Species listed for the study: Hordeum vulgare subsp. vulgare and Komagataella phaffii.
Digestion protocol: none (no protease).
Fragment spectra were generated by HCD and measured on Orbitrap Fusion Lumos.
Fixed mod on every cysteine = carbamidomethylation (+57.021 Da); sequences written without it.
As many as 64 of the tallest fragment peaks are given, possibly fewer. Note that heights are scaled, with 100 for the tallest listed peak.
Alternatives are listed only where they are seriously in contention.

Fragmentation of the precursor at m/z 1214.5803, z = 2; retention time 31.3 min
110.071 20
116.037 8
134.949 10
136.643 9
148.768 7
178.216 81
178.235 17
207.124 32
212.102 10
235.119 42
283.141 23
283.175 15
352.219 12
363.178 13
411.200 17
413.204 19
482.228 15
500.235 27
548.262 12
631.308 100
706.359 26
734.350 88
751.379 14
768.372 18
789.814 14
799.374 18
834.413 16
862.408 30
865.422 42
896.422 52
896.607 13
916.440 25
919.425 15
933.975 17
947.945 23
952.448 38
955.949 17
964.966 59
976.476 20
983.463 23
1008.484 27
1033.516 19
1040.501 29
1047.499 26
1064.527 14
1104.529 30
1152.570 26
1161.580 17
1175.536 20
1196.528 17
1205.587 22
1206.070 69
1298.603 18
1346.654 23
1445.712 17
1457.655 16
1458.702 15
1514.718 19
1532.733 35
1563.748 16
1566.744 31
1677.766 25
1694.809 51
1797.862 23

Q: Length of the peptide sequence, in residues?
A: 23 residues long.

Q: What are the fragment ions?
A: y6+ at 631.308; y7+ at 768.372; y8+ at 865.422; y9+ at 952.448; y11+ at 1152.570; y15+ at 1566.744; y16+ at 1694.809; y17++ at 916.440; y18++ at 964.966; y19++ at 1008.484; b4+ at 413.204; b5+ at 500.235; b7+ at 734.350; b8+ at 862.408; b9+ at 919.425; b10+ at 1047.499; b11+ at 1175.536; b15+ at 1563.748; b17+ at 1797.862; b18++ at 947.945; b19++ at 976.476; b20++ at 1040.501; b21++ at 1104.529; y10-H2O+ at 1033.516; y16-NH3+ at 1677.766; y18-H2O++ at 955.949; b5-H2O+ at 482.228; b14-H2O+ at 1458.702; a7+ at 706.359; a8+ at 834.413; precursor-H2O++ at 1205.587; precursor-NH3++ at 1206.070; internal PH-CO at 207.124; internal PH at 235.119; internal PGQ at 283.141; internal PHQ at 363.178; internal PGQQ at 411.200; internal PHQGQ at 548.262; immonium H at 110.071

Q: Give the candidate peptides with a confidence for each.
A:
#1 (pyro)-QTTVSPHQGQQTTVSPHPGQQTT, 99%

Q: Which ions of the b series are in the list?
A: b4, b5, b7, b8, b9, b10, b11, b15, b17, b18, b19, b20 and b21.

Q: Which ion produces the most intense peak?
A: That's y6+ at m/z 631.308, in other words the last 6 residues (PGQQTT), charge 1+.

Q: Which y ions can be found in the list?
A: y6, y7, y8, y9, y11, y15, y16, y17, y18 and y19.

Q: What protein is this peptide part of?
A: D hordein (A0A8I6WKF6, Hordeum vulgare), residues 586 to 608 (shared; other genes: 2).